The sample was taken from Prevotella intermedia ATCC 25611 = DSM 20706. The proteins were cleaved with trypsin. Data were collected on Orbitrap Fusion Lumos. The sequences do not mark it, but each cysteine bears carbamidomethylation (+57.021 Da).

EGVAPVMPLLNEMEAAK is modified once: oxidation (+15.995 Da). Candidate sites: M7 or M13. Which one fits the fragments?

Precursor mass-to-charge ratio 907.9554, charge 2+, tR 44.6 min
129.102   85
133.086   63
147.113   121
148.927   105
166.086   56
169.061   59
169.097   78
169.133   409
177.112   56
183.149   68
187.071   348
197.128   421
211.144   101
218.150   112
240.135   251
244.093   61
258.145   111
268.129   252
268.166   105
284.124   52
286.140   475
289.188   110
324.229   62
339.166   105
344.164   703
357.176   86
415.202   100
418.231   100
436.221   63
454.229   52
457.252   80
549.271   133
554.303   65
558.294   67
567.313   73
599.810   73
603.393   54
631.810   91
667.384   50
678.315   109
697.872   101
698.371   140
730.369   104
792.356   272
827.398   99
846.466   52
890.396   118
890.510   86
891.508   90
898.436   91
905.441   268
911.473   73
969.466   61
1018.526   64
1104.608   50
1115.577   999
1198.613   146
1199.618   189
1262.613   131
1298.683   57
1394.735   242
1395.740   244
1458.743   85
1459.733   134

It is on M7, making the peptide EGVAPVM[Oxidation]PLLNEMEAAK. The observation of y7 at 792.356, y8 at 905.441 and y10 at 1115.577 is consistent with M7 and inconsistent with M13.

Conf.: high
Matched peaks: [(147.113, "y1"), (218.150, "y2"), (289.188, "y3"), (418.231, "y4"), (549.271, "y5"), (678.315, "y6"), (792.356, "y7"), (905.441, "y8"), (1018.526, "y9"), (1115.577, "y10"), (558.294, "y10++"), (1262.613, "y11"), (631.810, "y11++"), (1458.743, "y13"), (187.071, "b2"), (286.140, "b3"), (357.176, "b4"), (454.229, "b5"), (129.102, "y1-H2O"), (1198.613, "y11-CH4SO"), (599.810, "y11-CH4SO++"), (1394.735, "y13-CH4SO"), (169.061, "b2-H2O"), (268.129, "b3-H2O"), (339.166, "b4-H2O"), (436.221, "b5-H2O"), (258.145, "a3"), (169.097, "int. AP"), (169.133, "int. PV-CO"), (183.149, "int. PL-CO"), (197.128, "int. PV"), (211.144, "int. PL"), (244.093, "int. NE"), (268.166, "int. VAP"), (324.229, "int. PLL"), (344.164, "int. PVM[Oxidation]"), (415.202, "int. APVM[Oxidation]"), (457.252, "int. VM[Oxidation]PL"), (554.303, "int. PVM[Oxidation]PL"), (567.313, "int. PLLNE"), (667.384, "int. PVM[Oxidation]PLL"), (1199.618, "y11-CH4SO 13C"), (1395.740, "y13-CH4SO 13C")]